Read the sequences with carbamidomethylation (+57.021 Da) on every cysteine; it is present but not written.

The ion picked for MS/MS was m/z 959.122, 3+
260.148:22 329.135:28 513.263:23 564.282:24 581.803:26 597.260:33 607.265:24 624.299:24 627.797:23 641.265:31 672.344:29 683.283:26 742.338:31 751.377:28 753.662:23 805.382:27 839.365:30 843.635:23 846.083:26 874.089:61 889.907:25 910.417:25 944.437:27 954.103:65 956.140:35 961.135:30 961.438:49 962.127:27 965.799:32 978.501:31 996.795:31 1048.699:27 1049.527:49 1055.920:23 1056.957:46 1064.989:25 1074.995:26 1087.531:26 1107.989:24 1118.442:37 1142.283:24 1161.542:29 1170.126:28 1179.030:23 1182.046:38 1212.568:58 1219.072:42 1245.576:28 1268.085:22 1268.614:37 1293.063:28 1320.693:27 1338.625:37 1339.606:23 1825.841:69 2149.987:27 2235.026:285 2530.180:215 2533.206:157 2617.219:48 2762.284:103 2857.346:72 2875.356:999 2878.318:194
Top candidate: ISGSPAQSSCQVEHSSALAVEELGFER (prob. 90%)
Modified residues: only the fixed ones | Formula: C120H191N35O45S | Monoisotopic mass: 2874.3454 Da | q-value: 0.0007 | Protein match: Ubiquitin carboxyl-terminal hydrolase MINDY-3 (Mindy3, Q9CV28) | Protein positions: 121-147 | Order not shown by the fragments: S2-A6, S8-S15, S16-A17, V20-R27
Matched peaks: 2875.356 -> precursor, 2235.026 -> y20, 2762.284 -> y26, 1049.527 -> y9, 1182.046 -> y21++, 978.501 -> y8, 1320.693 -> y12, 581.803 -> y10++, 624.299 -> b7-NH3, 513.263 -> b6

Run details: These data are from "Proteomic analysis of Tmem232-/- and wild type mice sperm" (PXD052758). Organism: Mus musculus. Sample details: material: sperm from caudal epididymis; time: 8 weeks old; multiplexed genotypes: Tmem232 knockout and wild type. The digesting enzyme was trypsin. Spectrometer: timsTOF Pro. Charge deconvolution was applied to those fragments whose charge was readable.